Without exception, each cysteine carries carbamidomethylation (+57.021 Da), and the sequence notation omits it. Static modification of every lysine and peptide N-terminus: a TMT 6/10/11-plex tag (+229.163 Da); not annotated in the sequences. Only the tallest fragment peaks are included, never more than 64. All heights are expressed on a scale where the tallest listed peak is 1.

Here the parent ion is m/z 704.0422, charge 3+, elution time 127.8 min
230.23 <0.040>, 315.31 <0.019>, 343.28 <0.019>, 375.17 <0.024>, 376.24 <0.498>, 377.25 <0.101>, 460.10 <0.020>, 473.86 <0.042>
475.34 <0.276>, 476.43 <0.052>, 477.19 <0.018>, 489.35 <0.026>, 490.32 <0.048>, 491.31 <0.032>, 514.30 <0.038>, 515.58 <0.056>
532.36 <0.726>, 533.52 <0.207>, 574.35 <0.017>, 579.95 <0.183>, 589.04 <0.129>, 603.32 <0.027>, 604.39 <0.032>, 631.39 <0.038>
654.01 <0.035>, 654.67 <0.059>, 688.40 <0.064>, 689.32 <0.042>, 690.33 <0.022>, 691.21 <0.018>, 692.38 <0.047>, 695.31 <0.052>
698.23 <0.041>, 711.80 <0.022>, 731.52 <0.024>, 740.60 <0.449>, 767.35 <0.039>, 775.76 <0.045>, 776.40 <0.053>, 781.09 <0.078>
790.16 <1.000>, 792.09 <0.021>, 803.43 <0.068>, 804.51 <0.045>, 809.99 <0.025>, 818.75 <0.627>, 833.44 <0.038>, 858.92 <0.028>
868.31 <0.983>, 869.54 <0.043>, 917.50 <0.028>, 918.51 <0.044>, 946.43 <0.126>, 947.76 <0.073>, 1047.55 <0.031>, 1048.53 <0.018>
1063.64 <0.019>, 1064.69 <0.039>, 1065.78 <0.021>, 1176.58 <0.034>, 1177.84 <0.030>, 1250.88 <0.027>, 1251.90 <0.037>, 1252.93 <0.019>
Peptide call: VMNQMLTEMDGVGVK
Certainty: 99%
Other possibilities: none
Chemical formula: C84[13C]8H158N20[15N]2O27S3
Bond coverage: 11 of 14
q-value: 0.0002
Protein: Cell division control protein 48 E (PAPYR_6990, A0ABQ8UE22)
Ions assigned: y1 376.24, y2 475.34, y3 532.36, y4 631.39, y5 688.40, y6 803.43, b3 574.35, b5 833.44, b6 946.43, b7 1047.55, b8 1176.58, b8++ 589.04, b10++ 711.80, b11++ 740.60, b12++ 790.16, b13++ 818.75, b14++ 868.31, y3-H2O 514.30, y7-NH3 917.50, b8-H2O++ 579.95, b14-H2O++ 858.92, a6 918.51, y1 iso1 377.25, y2 iso1 476.43, y3 iso1 533.52, y6 iso1 804.51, b7 iso1 1048.53

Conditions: The analysed material came from Paratrimastix pyriformis. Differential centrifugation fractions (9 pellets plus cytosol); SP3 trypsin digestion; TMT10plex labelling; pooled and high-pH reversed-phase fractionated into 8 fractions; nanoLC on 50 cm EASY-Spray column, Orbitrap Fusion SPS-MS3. Sample conditions: material: cells; tmt channels: differential centrifugation subcellular fractions (LOPIT). The digesting enzyme was trypsin. MS instrument: Orbitrap Fusion | fragmentation: CID. Expect fragment mass errors of up to 0.5 m/z.